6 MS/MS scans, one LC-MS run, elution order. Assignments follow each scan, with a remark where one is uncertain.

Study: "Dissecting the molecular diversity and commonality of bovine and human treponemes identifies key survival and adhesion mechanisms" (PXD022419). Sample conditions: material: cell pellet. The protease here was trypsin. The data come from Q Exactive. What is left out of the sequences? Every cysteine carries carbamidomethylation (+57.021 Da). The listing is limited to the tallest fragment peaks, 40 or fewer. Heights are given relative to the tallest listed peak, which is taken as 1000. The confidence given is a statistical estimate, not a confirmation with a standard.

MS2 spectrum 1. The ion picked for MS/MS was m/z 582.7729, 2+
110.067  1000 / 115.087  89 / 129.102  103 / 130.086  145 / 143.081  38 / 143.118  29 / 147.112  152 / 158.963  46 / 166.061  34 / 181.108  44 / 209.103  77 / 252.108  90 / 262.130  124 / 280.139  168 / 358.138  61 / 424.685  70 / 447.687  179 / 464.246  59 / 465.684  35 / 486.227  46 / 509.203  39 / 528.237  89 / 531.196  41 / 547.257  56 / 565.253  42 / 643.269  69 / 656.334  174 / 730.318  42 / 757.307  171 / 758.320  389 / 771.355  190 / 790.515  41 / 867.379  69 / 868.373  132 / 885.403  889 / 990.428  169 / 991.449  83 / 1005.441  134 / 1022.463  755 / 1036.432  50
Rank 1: AAHNDAVGPYK with a sodium ion in place of a proton (+21.982 Da) (unlocalised)
Assignment confidence: 0.90
Other contenders: none
Peak annotations: [(885.403, "y8"), (1022.463, "y9"), (758.320, "b8"), (771.355, "y7"), (280.139, "b3"), (147.112, "y1"), (130.086, "y1-NH3"), (1005.441, "y9-NH3"), (868.373, "y8-NH3"), (262.130, "b3-H2O"), (129.102, "y1-H2O"), (252.108, "int HN"), (115.087, "a2"), (209.103, "int AH"), (464.246, "y4"), (547.257, "y10++"), (181.108, "int AH-CO"), (730.318, "a8"), (531.196, "b5"), (143.081, "b2")]

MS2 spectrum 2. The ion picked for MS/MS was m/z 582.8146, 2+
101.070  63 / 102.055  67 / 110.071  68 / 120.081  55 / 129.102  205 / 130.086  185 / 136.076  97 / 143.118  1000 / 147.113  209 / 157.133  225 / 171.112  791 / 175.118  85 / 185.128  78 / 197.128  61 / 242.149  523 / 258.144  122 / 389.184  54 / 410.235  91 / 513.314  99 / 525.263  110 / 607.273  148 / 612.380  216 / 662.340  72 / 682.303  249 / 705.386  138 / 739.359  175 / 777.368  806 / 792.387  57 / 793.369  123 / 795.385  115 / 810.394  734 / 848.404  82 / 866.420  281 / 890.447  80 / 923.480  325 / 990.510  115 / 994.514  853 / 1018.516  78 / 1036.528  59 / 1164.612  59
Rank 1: AVAIAVDDIQK plus a sodium ion in place of a proton (+21.982 Da), site not determined
Assignment confidence: 0.90
Other contenders: none
Peak annotations: [(143.118, "a2"), (994.514, "y9"), (777.368, "b8"), (171.112, "b2"), (810.394, "y7"), (242.149, "b3"), (923.480, "y8"), (157.133, "int AI-CO"), (147.113, "y1"), (129.102, "y1-H2O"), (130.086, "y1-NH3"), (739.359, "y6"), (793.369, "y7-NH3"), (258.144, "y2-NH3"), (525.263, "y4"), (185.128, "int AI"), (1018.516, "b10"), (101.070, "Q immonium"), (792.387, "y7-H2O")]

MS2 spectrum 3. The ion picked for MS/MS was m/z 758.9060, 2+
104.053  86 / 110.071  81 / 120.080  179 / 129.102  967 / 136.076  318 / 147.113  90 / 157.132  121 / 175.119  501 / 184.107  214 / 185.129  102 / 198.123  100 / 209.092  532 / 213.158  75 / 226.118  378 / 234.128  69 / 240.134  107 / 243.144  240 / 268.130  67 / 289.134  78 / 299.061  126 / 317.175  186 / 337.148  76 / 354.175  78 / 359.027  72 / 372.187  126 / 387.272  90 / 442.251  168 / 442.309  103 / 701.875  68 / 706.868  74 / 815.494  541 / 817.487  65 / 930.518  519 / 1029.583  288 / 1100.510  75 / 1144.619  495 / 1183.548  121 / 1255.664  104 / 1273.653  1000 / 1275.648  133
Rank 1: NKEDVDSVIELVR with an M+1 precursor
Assignment confidence: 0.99
Other contenders: none
Elemental formula: C64H110N18O24
Monoisotopic mass: 1514.7940 Da
Intensity explained: 50%
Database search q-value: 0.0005
Peak annotations: [(1273.653, "y11"), (815.494, "y7"), (930.518, "y8"), (175.119, "y1"), (1144.619, "y10"), (226.118, "b2-NH3"), (1029.583, "y9"), (243.144, "b2"), (372.187, "b3"), (1255.664, "y11-H2O"), (387.272, "y3"), (354.175, "b3-H2O"), (213.158, "int VI")]

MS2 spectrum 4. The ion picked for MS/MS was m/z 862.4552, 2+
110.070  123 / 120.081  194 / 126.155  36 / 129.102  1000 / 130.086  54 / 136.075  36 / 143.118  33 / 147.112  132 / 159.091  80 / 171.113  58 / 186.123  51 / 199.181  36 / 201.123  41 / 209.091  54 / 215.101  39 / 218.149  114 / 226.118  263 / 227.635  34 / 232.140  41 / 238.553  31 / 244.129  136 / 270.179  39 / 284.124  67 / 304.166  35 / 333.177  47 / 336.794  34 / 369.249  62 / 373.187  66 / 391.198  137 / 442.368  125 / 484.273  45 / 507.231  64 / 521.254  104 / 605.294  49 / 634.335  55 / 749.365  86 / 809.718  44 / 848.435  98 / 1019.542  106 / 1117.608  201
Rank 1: DKFDVVAVVDLSTDAK with an M+2 precursor
Assignment confidence: 0.99
Other contenders: none
Elemental formula: C76H124N18O27
Monoisotopic mass: 1720.8883 Da
Intensity explained: 74%
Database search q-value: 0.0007
Peak annotations: [(129.102, "y1-H2O"), (226.118, "b2-H2O"), (1117.608, "y11"), (120.081, "F immonium"), (391.198, "b3"), (244.129, "b2"), (147.112, "y1"), (218.149, "y2"), (521.254, "y5"), (848.435, "y8"), (749.365, "y7"), (373.187, "b3-H2O"), (369.249, "int VVAV"), (171.113, "int VA"), (634.335, "y6"), (130.086, "y1-NH3"), (605.294, "b5"), (333.177, "y3"), (201.123, "y2-NH3"), (215.101, "int DV"), (270.179, "int VVA"), (143.118, "int VA-CO")]

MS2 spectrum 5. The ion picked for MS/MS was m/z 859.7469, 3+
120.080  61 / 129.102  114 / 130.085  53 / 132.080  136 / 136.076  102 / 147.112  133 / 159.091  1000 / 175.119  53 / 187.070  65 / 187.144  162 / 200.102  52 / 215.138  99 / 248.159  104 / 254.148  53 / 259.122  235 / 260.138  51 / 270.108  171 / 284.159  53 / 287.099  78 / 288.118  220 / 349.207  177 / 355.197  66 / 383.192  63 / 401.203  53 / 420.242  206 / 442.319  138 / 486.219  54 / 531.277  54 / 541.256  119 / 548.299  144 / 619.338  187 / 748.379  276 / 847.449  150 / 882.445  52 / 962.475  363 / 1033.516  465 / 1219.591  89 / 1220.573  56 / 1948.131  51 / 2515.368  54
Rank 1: ADTLGTIEVN[Deamidated]GNATWADVEAQATTK
Assignment confidence: 0.70
Other contenders: ADTLGTIEVNGN[Deamidated]ATWADVEAQATTK (0.15)
Peak annotations, assuming the first: [(159.091, "W immonium"), (1033.516, "y10"), (962.475, "y9"), (748.379, "y7"), (288.118, "b3"), (420.242, "y4"), (619.338, "y6"), (349.207, "y3"), (270.108, "b3-H2O"), (187.144, "int TL-CO"), (847.449, "y8"), (548.299, "y5"), (147.112, "y1"), (541.256, "b6-H2O"), (129.102, "y1-H2O"), (248.159, "y2"), (215.138, "int TL"), (1219.591, "y11"), (287.099, "int N[Deamidated]GN"), (187.070, "b2"), (383.192, "b4-H2O"), (531.277, "y5-NH3"), (130.085, "y1-NH3"), (401.203, "b4"), (200.102, "int AQ"), (882.445, "b9-H2O")]

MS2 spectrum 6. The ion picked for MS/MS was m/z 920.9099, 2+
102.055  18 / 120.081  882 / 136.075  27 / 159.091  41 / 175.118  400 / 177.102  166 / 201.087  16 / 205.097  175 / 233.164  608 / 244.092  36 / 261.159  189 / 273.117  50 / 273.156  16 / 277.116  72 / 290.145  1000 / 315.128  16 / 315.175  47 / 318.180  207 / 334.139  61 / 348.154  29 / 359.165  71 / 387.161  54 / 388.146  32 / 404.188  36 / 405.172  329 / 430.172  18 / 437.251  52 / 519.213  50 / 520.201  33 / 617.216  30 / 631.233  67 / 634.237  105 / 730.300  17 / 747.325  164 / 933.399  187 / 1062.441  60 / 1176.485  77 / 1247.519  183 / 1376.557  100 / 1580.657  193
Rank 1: FIGFEANEWLNDN[Deamidated]DR
Assignment confidence: 0.98
Other contenders: none
Elemental formula: C82H113N21O28
Monoisotopic mass: 1839.8064 Da
Intensity explained: 94%
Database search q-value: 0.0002
Peak annotations: [(290.145, "y2"), (120.081, "F immonium"), (233.164, "a2"), (175.118, "y1"), (405.172, "y3"), (318.180, "b3"), (1580.657, "y13"), (261.159, "b2"), (933.399, "y7"), (1247.519, "y10"), (205.097, "int GF"), (177.102, "int GF-CO"), (747.325, "y6"), (634.237, "y5"), (1376.557, "y11"), (1176.485, "y9"), (277.116, "int FE"), (334.139, "int GFE"), (1062.441, "y8"), (387.161, "y3-H2O"), (273.117, "y2-NH3"), (159.091, "W immonium"), (244.092, "int NE"), (520.201, "y4"), (388.146, "y3-NH3"), (617.216, "y5-NH3"), (348.154, "int FEA"), (102.055, "E immonium"), (430.172, "int NEW"), (730.300, "y6-NH3"), (315.128, "int EAN"), (201.087, "int EA")]